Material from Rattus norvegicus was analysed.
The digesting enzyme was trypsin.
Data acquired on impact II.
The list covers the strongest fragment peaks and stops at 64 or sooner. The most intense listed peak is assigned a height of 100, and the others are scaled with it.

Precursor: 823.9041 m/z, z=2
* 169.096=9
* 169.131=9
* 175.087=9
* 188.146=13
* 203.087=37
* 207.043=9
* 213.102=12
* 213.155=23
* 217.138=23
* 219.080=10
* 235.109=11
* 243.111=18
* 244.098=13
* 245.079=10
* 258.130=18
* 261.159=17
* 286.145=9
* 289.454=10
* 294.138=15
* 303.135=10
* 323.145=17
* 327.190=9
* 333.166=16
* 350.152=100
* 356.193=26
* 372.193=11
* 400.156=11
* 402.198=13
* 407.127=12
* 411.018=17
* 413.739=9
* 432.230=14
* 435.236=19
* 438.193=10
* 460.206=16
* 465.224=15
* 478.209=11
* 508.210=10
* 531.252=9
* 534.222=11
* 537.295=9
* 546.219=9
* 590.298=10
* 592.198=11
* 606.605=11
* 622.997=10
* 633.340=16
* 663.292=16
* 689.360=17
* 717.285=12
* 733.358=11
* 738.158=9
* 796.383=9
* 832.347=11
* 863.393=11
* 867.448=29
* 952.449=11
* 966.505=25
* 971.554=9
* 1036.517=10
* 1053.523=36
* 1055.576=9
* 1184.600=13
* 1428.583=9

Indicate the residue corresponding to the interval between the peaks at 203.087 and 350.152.
The spacing of 147.065 matches phenylalanine (F), whose residue mass is 147.068.

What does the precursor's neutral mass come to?
Mass (neutral) 1645.794 Da, computed as (m/z − 1.00728) × 2.

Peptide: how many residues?
It contains 14 residues.

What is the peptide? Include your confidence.
* MAFLMSVSFNQLMK (confidence 0.99)

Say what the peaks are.
a2 at 175.087 | b2 at 203.087 | b3 at 350.152 | NQL internal at 356.193 | y5 at 633.340 | b6-H2O at 663.292 | y7 at 867.448 | y8 at 966.505 | y9-NH3 at 1036.517 | y9 at 1053.523 | y10 at 1184.600

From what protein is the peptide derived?
Glucokinase regulatory protein (Gckr, Q07071), residues 113 to 126.

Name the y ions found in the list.
y5, y7, y8, y9 and y10.